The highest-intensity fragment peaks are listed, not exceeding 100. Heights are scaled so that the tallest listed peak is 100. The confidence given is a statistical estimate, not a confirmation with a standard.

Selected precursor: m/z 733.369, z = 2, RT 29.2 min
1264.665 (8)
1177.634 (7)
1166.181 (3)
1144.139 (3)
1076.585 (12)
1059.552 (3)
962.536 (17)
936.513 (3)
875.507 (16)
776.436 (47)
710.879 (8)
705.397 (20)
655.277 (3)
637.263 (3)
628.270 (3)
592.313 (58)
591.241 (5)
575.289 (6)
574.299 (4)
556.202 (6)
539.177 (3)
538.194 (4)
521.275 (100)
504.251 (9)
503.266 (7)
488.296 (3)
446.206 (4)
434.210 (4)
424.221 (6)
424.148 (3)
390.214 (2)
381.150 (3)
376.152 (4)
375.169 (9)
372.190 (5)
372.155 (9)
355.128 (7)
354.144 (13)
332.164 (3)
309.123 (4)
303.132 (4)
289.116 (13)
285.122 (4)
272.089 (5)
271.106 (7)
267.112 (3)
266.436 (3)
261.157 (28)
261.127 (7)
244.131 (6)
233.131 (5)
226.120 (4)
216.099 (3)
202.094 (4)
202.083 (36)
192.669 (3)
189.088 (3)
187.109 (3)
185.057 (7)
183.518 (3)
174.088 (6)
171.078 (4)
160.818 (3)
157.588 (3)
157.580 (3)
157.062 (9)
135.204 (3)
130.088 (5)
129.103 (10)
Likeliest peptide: SNSTNSVAIAPYNK, probability 0.99
Mods: none; Formula: C62H100N18O23; Theoretical neutral mass: 1464.7209 Da; Bonds covered: 11 of 13; Neutral mass: 1464.723 Da; Stretches of unproven order: S1-N2, N13-K14
Peak labels:
  129.103 y(1)-H2O
  130.088 y(1)-NH3
  171.078 ST-H2O internal
  174.088 a(2)
  185.057 b(2)-NH3
  187.109 SV internal
  189.088 ST internal
  202.083 b(2)
  216.099 TN internal
  233.131 PY-CO internal
  244.131 y(2)-NH3
  261.127 PY internal
  261.157 y(2)
  271.106 b(3)-H2O
  272.089 b(3)-NH3
  285.122 NST-H2O internal
  289.116 b(3)
  303.132 NST internal
  332.164 APY internal
  372.155 b(4)-H2O
  372.190 NSVA internal
  375.169 PYN internal
  424.221 y(3)
  446.206 APYN internal
  503.266 y(4)-H2O
  504.251 y(4)-NH3
  521.275 y(4)
  575.289 y(5)-NH3
  591.241 b(6)
  592.313 y(5)
  705.397 y(6)
  776.436 y(7)
  875.507 y(8)
  962.536 y(9)
  1059.552 y(10)-NH3
  1076.585 y(10)
  1177.634 y(11)
  1264.665 y(12)

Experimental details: Protease for the digest: trypsin. Instrument: Orbitrap Exploris 480 (fragmentation by HCD).